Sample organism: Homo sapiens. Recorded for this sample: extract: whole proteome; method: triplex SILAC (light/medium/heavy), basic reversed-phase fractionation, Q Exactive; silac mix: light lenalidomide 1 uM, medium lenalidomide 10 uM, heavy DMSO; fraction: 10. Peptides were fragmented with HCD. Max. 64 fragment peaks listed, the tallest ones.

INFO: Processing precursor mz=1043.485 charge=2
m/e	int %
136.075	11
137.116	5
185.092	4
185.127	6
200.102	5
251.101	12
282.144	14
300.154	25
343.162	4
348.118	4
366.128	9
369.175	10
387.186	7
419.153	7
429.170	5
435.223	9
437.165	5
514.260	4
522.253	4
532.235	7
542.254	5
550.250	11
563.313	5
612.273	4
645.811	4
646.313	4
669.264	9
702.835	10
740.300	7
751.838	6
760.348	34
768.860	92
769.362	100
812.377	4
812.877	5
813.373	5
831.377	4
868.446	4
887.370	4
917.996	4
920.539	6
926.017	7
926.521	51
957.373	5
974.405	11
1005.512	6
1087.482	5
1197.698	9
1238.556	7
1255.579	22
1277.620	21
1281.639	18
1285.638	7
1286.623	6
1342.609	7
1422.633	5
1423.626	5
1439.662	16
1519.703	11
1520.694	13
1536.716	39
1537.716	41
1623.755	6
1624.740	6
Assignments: y6 at 669.264 | y7 at 740.300 | y8 at 887.370 | y9 at 974.405 | y10 at 1087.482 | y12 at 1255.579 | y13 at 1342.609 | y14 at 1439.662 | y15 at 1536.716 | y15++ at 768.860 | y16 at 1623.755 | y16++ at 812.377 | b2 at 185.127 | b3 at 300.154 | b5 at 550.250 | b8 at 831.377 | y9-NH3 at 957.373 | y12-NH3 at 1238.556 | y14-NH3 at 1422.633 | y15-NH3 at 1519.703 | y15-NH3++ at 760.348 | b3-H2O at 282.144 | b5-H2O at 532.235 | b8-H2O at 813.373 | a5 at 522.253 | internal SP at 185.092 | internal YS at 251.101 | internal DYS-H2O at 348.118 | internal DYS at 366.128 | internal SPPS at 369.175 | internal ADYS at 437.165 | internal PPSPAL at 563.313 | Y immonium at 136.075 | y15++ isotope at 769.362 | y16++ isotope at 812.877 | y14-NH3 isotope at 1423.626 | y15-NH3 isotope at 1520.694 | y15 isotope at 1537.716
Plausible peptides:
  LADYSPPSPALSFAHNGNNN: 99%
Mods: none | Calculated monoisotopic mass: 2084.9552 Da | Protein: RNA-binding protein MEX3B (MEX3B, Q6ZN04) | Residues: 315-334 | Taxon: Homo sapiens | Measured neutral mass: 2084.955 Da